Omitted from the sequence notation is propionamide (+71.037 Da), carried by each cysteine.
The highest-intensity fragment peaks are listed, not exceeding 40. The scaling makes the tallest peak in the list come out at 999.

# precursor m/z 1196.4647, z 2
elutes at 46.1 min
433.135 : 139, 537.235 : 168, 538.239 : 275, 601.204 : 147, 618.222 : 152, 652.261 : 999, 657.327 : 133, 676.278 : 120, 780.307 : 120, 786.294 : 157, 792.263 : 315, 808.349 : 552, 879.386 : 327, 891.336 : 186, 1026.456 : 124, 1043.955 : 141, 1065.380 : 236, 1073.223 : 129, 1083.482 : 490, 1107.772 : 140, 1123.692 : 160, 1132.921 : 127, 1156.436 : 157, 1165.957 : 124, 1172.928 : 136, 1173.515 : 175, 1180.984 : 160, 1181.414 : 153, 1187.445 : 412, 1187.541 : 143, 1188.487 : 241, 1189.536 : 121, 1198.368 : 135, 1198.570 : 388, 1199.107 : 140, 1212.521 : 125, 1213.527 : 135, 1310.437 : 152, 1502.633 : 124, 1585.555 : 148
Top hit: CEEGQCVCDEGFAGVDCSEK
Probability: 99%
Mods: only the fixed ones | Mass error: +1.1 ppm | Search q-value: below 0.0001 | From protein: Tenascin (TNC, P24821) | Species: Homo sapiens | Measured neutral mass: 2390.915 Da
Annotation: 433.135 is b3 | 537.235 is y4 | 618.222 is b5 | 652.261 is y5 | 792.263 is b6 | 808.349 is y7 | 879.386 is y8 | 891.336 is b7 | 1026.456 is y9 | 1065.380 is b8 | 1083.482 is y10 | 1187.445 is prec-H2O²⁺ | 1212.521 is y11 | 1213.527 is y11 isotope

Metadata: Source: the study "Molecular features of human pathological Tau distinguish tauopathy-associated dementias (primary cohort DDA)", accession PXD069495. The sample originates from Homo sapiens. Sample details: material: cerebral cortex; clinical group: chronic traumatic encephalopathy; extract: sarkosyl-insoluble fraction. The peptides result from digestion with trypsin. The mass spectrometer was timsTOF Pro.